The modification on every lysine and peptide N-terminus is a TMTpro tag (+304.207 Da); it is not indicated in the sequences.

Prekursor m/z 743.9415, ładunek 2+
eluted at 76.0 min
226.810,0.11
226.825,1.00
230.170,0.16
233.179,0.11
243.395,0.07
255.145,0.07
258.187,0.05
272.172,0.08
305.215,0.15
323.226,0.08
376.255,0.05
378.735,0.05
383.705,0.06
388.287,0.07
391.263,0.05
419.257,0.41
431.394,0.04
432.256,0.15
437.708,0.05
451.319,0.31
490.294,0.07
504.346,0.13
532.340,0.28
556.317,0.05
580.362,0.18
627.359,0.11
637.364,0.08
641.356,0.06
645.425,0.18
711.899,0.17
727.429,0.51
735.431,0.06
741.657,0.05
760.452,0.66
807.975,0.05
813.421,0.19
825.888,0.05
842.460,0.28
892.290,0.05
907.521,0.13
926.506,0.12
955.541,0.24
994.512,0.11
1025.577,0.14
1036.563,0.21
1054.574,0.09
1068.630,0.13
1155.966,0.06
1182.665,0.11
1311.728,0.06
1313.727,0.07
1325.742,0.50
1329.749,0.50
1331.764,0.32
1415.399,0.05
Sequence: NILDFEK (confidence 0.99)
Mods: only the fixed ones; Formula: C56[13C]14H113N11[15N]4O19; Theoretical neutral mass: 1485.8688 Da; Precursor error: -0.3 ppm; Bonds covered: 6 of 6; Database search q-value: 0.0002; Species: Bdellovibrio bacteriovorus
Peak labels: 305.215: cleaved tag | 391.263: a1 | 419.257: b1 | 451.319: y1 | 504.346: a2 | 532.340: b2 | 580.362: y2 | 645.425: b3 | 727.429: y3 | 735.431: parent-NH3++ | 760.452: b4 | 842.460: y4 | 907.521: b5 | 955.541: y5 | 1036.563: b6 | 1068.630: y6

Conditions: The specimen is from Bdellovibrio bacteriovorus HD100. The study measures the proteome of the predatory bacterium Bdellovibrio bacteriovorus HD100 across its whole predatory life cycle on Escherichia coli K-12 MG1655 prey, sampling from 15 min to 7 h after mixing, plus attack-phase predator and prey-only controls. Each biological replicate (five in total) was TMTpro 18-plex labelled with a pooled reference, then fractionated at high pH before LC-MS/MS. Sample details: strain: HD100 and K-12 MG1655; material: cell pellet; genotype: wild type; medium: Ca/HEPES buffer. Cleaved with trypsin. Acquired on Orbitrap Fusion Lumos.